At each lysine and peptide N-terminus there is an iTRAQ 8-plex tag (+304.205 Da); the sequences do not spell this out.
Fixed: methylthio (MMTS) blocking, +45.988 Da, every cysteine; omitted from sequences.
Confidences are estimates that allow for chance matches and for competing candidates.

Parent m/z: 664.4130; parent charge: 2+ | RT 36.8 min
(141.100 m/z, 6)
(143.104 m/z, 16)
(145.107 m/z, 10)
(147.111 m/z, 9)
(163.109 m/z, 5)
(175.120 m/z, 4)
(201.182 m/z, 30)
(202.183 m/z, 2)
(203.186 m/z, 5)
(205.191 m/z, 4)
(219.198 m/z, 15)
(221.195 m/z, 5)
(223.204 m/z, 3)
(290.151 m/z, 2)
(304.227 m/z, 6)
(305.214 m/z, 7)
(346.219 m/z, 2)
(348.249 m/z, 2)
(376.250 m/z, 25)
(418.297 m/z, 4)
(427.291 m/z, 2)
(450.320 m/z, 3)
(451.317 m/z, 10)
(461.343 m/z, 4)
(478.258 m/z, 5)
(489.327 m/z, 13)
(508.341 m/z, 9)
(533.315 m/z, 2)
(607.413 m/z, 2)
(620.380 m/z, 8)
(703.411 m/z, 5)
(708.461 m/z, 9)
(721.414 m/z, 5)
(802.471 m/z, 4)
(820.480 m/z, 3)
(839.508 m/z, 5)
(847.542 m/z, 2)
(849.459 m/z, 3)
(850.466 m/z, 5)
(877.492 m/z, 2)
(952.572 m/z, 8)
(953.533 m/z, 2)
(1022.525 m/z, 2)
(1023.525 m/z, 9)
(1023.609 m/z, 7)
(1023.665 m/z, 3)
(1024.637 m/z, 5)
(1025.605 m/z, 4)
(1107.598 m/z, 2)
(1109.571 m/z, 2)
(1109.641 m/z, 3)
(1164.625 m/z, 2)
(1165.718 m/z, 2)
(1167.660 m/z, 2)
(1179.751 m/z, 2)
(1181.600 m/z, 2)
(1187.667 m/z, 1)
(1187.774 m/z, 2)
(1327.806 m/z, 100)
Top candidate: ALMTVGK
P(correct): 99%
Close rivals: -
Modified residues: only the fixed ones
Cleavages seen: 6 of 6
Stretches of unproven order: none
Peak annotations: 305.21 = cleaved tag, 346.22 = y4-NH3++, 348.25 = a1+, 376.25 = b1+, 451.32 = y1+, 461.34 = a2+, 489.33 = b2+, 508.34 = y2+, 607.41 = y3+, 620.38 = b3+, 703.41 = b4-H2O+, 708.46 = y4+, 721.41 = b4+, 802.47 = b5-H2O+, 820.48 = b5+, 839.51 = y5+, 952.57 = y6+

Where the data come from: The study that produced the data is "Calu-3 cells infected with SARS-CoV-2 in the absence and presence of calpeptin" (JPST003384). In terms of species, the sample is from Homo sapiens. Recorded for this sample: strain: Calu-3; material: cells. The digestion used trypsin. Source instrument: TripleTOF 5600.